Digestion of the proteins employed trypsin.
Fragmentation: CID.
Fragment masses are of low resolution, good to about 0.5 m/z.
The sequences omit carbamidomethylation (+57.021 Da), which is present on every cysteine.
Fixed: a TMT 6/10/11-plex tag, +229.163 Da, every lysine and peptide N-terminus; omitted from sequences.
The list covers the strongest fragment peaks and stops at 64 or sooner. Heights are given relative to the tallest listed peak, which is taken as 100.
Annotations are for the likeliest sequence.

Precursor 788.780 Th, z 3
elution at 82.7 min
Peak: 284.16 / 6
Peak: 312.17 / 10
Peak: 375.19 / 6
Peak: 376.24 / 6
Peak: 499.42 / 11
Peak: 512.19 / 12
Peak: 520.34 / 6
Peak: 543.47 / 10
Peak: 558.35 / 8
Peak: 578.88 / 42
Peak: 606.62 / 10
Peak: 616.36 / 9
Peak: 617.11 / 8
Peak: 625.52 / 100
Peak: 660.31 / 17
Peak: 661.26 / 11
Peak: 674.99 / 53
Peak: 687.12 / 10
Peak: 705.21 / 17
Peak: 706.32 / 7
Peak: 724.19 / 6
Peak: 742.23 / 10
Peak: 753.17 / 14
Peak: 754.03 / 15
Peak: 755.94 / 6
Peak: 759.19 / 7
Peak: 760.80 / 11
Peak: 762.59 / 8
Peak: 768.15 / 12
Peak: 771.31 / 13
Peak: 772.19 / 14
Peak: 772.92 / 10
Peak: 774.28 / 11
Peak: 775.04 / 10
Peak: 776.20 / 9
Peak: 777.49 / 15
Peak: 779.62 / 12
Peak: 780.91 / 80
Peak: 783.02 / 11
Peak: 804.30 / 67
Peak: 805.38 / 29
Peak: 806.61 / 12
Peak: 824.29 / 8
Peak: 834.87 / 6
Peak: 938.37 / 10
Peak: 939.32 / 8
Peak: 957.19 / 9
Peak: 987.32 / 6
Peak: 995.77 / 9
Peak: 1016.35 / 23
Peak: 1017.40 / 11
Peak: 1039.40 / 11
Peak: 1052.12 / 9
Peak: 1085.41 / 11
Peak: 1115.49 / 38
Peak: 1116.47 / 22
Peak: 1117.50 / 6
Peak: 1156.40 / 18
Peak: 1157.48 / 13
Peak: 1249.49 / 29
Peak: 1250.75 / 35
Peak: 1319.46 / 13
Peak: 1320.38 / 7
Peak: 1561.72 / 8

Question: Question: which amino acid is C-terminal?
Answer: R, that is, arginine.

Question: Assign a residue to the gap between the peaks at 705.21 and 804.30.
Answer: They sit 99.09 apart, and that matches valine (V) (residue mass 99.07).

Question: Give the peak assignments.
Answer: y3 375.19, y4 512.19, y6 753.17, y7 824.29, y8 938.37, y9 1039.40, y9^2 520.34, y11 1249.49, y12^2 674.99, y14^2 780.91, b4 705.21, b5 804.30, b7 1016.35, b8 1115.49, b8^2 558.35, b9^2 606.62, b12^2 771.31, b16^2 995.77, b17^2 1052.12, y11-18^2 616.36, y11^2 or y17^3 625.52, b4 isotope 706.32, b5 isotope 805.38, b7 isotope 1017.40, b8 isotope 1116.47

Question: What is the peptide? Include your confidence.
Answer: IFNTVPDVPLTNAQLHLSR [high, 99%]

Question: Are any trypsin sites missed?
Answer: No missed cleavages.

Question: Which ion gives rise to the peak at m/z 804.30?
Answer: Assignment for m/z 804.30: b5, i.e. the first 5 residues (IFNTV), charge 1+.